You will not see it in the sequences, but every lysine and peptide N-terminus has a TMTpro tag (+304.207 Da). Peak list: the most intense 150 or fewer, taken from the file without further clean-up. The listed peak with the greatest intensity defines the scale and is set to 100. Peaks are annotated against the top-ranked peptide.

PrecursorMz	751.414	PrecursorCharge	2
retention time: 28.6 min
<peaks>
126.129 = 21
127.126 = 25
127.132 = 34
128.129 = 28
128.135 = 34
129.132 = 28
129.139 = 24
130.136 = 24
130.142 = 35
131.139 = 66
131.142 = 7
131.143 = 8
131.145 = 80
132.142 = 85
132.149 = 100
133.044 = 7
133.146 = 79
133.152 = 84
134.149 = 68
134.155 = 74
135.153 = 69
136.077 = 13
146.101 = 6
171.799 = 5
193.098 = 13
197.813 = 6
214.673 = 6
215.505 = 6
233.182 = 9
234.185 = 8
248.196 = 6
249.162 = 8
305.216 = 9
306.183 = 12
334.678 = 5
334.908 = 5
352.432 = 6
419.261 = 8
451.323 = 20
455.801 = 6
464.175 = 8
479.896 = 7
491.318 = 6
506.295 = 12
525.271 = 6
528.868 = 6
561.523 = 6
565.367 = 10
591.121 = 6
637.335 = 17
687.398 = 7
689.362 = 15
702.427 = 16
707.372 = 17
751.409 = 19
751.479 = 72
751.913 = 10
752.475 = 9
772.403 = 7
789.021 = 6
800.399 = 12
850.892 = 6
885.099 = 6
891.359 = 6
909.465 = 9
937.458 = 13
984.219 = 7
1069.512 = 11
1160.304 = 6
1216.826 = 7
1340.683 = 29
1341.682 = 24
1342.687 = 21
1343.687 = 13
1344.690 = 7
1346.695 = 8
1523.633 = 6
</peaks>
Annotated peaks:
| m/z | ion |
|---|---|
| 451.323 | y1 |
| 565.367 | y2 |
| 702.427 | y3 |
| 419.261 | b1 |
| 506.295 | b2 |
| 637.335 | b3 |
| 800.399 | b4 |
| 937.458 | b5 |
| 772.403 | a4 |
| 909.465 | a5 |
| 751.409 | precursor++ |
| 136.077 | Imm-Y |
| 305.216 | tag ion |
| 126.129 | tag reporter |
| 127.126 | tag reporter |
| 127.132 | tag reporter |
| 128.129 | tag reporter |
| 128.135 | tag reporter |
| 129.132 | tag reporter |
| 129.139 | tag reporter |
| 130.136 | tag reporter |
| 130.142 | tag reporter |
| 131.139 | tag reporter |
| 131.142 | tag reporter |
| 131.143 | tag reporter |
| 131.145 | tag reporter |
| 132.142 | tag reporter |
| 132.149 | tag reporter |
| 133.146 | tag reporter |
| 133.152 | tag reporter |
| 134.149 | tag reporter |
| 134.155 | tag reporter |
| 135.153 | tag reporter |
| 751.913 | precursor++ M+1 |
Candidate: NSMYHNK - 0.99
Monoisotopic mass: 1500.8004 Da | Explained intensity: 72% | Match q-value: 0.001 | Source protein: Protein arginine N-methyltransferase 8 (Prmt8, Q6PAK3) | Location: 101-107 | Stretches of unproven order: none

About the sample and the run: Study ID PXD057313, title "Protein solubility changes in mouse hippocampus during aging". The biological source of the sample is Mus musculus. Enzyme: trypsin. Fragmentation by HCD; spectra measured on Orbitrap Exploris 480.